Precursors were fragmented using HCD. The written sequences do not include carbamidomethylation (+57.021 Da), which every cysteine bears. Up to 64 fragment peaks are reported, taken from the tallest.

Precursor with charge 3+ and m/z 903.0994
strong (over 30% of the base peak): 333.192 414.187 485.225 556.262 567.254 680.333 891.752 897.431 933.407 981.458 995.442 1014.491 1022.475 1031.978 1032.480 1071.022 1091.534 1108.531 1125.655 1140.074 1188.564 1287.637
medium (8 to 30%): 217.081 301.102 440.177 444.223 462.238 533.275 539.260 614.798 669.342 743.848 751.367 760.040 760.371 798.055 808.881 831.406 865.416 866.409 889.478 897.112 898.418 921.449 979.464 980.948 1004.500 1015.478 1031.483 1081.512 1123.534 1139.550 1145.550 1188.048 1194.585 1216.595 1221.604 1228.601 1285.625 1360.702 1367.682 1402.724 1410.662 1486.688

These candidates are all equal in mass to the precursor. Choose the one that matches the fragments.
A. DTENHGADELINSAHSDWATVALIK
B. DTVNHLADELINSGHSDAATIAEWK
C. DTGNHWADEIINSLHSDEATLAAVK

B fits best.

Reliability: 99%
Identified fragments:
m/z 333.192: y2
m/z 462.238: y3
m/z 533.275: y4
m/z 889.478: y8
m/z 1004.500: y9
m/z 1091.534: y10
m/z 1228.601: y11
m/z 614.798: y11^2+
m/z 1285.625: y12
m/z 1486.688: y14
m/z 743.848: y14^2+
m/z 921.449: y17^2+
m/z 1014.491: y19^2+
m/z 1071.022: y20^2+
m/z 1139.550: y21^2+
m/z 798.055: y22^3+
m/z 217.081: b2
m/z 567.254: b5
m/z 680.333: b6
m/z 751.367: b7
m/z 866.409: b8
m/z 995.442: b9
m/z 1108.531: b10
m/z 1221.604: b11
m/z 808.881: b15^2+
m/z 980.948: b19^2+
m/z 1031.483: b20^2+
m/z 1123.534: b22^2+
m/z 1188.048: b23^2+
m/z 444.223: y3-H2O
m/z 1287.637: y24-H2O^2+
m/z 1022.475: b20-H2O^2+
m/z 539.260: a5
m/z 897.112: precursor-H2O^3+
m/z 897.431: precursor-NH3^3+
m/z 981.458: b19^2+ isotope
m/z 1031.978: b20^2+ isotope
m/z 1032.480: b20^2+ 2nd isotope